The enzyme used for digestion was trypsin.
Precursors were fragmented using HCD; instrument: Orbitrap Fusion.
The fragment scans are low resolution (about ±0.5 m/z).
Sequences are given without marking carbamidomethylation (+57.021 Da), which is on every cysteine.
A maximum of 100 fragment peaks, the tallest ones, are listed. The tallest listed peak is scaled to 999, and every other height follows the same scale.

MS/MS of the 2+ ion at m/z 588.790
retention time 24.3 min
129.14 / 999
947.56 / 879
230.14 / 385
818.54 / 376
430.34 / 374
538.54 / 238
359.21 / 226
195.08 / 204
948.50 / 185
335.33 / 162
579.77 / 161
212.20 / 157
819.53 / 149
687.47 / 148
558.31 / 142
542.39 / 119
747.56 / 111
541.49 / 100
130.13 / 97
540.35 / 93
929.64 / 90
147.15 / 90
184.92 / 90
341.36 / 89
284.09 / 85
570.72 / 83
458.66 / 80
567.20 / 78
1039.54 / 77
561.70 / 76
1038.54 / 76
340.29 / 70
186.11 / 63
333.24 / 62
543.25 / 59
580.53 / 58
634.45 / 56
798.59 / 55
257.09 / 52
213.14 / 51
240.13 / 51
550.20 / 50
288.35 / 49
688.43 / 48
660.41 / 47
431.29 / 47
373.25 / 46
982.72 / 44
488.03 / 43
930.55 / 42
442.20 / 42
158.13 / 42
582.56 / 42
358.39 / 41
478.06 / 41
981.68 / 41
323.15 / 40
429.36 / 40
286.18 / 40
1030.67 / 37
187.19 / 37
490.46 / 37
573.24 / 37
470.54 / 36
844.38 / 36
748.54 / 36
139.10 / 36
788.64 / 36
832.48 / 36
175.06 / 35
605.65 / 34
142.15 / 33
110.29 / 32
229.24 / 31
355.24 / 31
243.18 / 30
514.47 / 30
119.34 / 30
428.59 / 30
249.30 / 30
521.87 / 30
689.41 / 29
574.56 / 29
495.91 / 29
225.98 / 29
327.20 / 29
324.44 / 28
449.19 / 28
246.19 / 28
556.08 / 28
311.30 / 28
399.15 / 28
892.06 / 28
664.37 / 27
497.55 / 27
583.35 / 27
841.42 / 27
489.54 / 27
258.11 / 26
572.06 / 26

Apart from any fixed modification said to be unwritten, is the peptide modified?
Negative.

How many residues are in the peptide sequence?
Peptide length = 9 residues.

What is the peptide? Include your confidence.
TKEMEQPWK (0.99)

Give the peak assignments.
129.14,y1-18
147.15,y1
212.20,b2-18
230.14,b2
333.24,y2
335.33,y5-18^2+
341.36,b3-18
359.21,b3
430.34,y3
431.29,y3 13C
490.46,b4
538.54,y8^2+
540.35,y4-18
541.49,y4-17
558.31,y4
579.77,prec-18^2+
687.47,y5
688.43,y5 13C
747.56,b6
748.54,b6 13C
818.54,y6
819.53,y6 13C
844.38,b7
929.64,y7-18
947.56,y7
948.50,y7 13C
1030.67,b8